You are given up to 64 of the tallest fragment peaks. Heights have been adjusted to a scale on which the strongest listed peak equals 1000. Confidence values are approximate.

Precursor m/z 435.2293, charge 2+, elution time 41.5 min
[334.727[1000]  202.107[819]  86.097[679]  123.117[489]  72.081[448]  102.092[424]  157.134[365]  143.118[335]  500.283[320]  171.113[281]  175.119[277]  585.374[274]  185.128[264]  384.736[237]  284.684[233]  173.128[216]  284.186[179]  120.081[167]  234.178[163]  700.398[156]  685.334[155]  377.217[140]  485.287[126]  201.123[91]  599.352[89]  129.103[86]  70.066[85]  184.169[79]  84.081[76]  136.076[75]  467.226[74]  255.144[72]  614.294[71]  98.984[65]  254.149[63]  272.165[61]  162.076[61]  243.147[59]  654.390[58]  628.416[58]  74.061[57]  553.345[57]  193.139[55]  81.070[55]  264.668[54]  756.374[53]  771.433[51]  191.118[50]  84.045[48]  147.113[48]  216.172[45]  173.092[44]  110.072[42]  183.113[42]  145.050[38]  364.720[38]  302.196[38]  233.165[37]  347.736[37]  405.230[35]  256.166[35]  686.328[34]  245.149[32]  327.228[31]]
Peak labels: [(175.119, "y1 +R"), (467.226, "y3 +YE"), (614.294, "y4 +F"), (685.334, "y5 +A"), (756.374, "y6 +A"), (185.128, "b2 +LA"), (256.166, "b3 +A"), (157.134, "a2"), (84.045, "imm(E-H2O)"), (86.097, "imm(L/I)"), (120.081, "imm(F)"), (136.076, "imm(Y)")]
Peptide matches: {"LAAFYER": "99%"}
PTMs: none
Formula: C41H60N10O11
Monoisotopic mass: 868.4443 Da
Precursor error: -0.3 ppm
Bond coverage: 5 of 6
Protein match: H(+)-transporting two-sector ATPase (Esi_0165_0035, D8LGA9)
Position in protein: 386-392
Neutral mass: 868.444 Da

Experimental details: Organism: Ectocarpus siliculosus. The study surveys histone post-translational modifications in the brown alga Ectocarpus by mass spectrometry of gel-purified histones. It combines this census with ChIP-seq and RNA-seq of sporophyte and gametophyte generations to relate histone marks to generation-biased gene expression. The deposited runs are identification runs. Sample conditions: strain: Ec32; material: histones from isolated nuclei; extract: acid-extracted histones, SDS-PAGE gel band, protease digest. Proteins were subjected to digestion with trypsin. The peptide ions were fragmented by HCD; the mass spectrometer was Q Exactive HF-X.